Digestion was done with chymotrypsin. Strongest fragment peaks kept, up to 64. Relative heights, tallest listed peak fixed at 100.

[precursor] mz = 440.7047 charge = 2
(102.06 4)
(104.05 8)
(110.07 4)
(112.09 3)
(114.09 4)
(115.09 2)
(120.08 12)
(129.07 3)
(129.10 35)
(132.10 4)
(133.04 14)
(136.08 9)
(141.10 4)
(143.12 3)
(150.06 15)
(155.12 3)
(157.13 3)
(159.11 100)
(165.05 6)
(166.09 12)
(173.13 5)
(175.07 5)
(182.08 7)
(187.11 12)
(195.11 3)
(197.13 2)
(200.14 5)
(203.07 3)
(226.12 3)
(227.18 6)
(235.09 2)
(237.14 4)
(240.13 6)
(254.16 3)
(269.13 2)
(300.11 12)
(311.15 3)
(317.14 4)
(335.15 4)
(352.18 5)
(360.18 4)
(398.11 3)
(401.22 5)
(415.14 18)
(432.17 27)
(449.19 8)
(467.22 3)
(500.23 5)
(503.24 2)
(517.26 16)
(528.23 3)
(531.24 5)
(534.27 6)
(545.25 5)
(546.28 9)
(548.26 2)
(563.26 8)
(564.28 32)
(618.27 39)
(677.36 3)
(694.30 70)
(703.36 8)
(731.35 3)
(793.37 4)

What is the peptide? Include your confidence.
SVC(+57.02)RDIM
Est. probability: 0.99
Next best: none found

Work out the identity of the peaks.
- imm(M), 104.05
- imm(R-17), 112.09
- y1, 150.06
- a2, 159.11
- b2, 187.11
- int. C(+57.02)R, 317.14
- int. C(+57.02)RD, 432.17
- b4, 503.24
- int. VC(+57.02)RD, 531.24
- y4, 534.27
- int. C(+57.02)RDI, 545.25
- b5, 618.27
- y5, 694.30
- a6, 703.36
- b6, 731.35
- y6, 793.37

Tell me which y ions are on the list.
y1, y4, y5 and y6.

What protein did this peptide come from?
Mitochondrial ornithine transporter 1 (CELE_T10F2.2, Q10050), residues 161 to 167.

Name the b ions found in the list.
b2, b4, b5 and b6.